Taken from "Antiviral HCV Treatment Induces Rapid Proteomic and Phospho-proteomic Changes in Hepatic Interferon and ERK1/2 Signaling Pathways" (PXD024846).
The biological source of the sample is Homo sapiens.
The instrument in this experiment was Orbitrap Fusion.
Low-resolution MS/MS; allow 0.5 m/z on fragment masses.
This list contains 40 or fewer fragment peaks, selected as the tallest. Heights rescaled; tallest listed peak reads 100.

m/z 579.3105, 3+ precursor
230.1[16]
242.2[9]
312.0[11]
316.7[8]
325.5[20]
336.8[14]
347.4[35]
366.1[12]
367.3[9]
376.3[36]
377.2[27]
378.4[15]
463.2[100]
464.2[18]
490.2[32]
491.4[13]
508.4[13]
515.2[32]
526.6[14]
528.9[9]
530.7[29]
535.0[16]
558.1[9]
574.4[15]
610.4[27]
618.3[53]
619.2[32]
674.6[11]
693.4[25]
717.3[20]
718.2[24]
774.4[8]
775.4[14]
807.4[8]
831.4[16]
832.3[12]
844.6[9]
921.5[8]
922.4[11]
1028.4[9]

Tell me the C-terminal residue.
Lysine, K.

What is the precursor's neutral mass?
First m/z − 1.00728, then × 3: 1734.910 Da.

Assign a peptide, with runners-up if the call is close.
1) (+229.16)-FLQVGGNT(+79.97)FSK(+229.16) - confident, 98%

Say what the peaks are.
{"347.4": "y4-H3PO4(2+)", "376.3": "y1", "463.2": "y2", "464.2": "y2 M+1", "490.2": "b2", "491.4": "b2 M+1", "515.2": "b8-H3PO4(2+)", "610.4": "y3", "618.3": "b3", "693.4": "y4-H3PO4", "717.3": "b4", "774.4": "b5", "831.4": "b6", "1028.4": "b8-H3PO4"}

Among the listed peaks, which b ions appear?
b2, b3, b4, b5 and b6.